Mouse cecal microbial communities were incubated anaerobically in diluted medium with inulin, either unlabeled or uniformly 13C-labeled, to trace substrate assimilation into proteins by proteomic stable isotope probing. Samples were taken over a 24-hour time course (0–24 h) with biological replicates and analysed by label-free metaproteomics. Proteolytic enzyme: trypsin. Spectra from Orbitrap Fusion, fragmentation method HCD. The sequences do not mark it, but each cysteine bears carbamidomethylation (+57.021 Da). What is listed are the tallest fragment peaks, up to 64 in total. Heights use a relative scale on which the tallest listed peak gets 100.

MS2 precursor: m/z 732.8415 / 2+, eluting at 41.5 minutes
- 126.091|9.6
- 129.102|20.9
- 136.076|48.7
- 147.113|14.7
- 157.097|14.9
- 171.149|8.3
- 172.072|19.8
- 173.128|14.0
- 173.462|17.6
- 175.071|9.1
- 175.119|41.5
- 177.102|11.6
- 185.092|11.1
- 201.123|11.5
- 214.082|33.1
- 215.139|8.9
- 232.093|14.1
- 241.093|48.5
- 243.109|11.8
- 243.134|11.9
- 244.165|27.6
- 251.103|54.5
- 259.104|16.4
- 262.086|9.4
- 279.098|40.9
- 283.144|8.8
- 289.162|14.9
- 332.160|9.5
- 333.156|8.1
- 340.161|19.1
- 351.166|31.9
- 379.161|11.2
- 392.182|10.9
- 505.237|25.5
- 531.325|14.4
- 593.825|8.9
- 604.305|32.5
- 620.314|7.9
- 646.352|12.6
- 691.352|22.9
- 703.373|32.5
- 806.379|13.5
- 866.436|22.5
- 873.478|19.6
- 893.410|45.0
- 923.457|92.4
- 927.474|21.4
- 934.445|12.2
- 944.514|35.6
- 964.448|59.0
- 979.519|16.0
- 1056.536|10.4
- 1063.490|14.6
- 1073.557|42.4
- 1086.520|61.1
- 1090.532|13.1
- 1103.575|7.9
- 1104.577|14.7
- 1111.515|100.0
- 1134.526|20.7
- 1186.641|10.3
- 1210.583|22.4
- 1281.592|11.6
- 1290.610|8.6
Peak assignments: 175.119: y1, 289.162: y2, 505.237: y4, 604.305: y5, 703.373: y6, 866.436: y7, 923.457: y8, 1086.520: y9, 1290.610: y11, 175.071: b2, 232.093: b3, 379.161: b4, 214.082: b3-H2O, 351.166: a4, 136.076: imm Y
Shortlist:
* SSGFYGYVVSENR, probability 99%
Molecular formula: C65H93N17O22 | Precursor mass error: +0.2 ppm | Intensity explained: 32%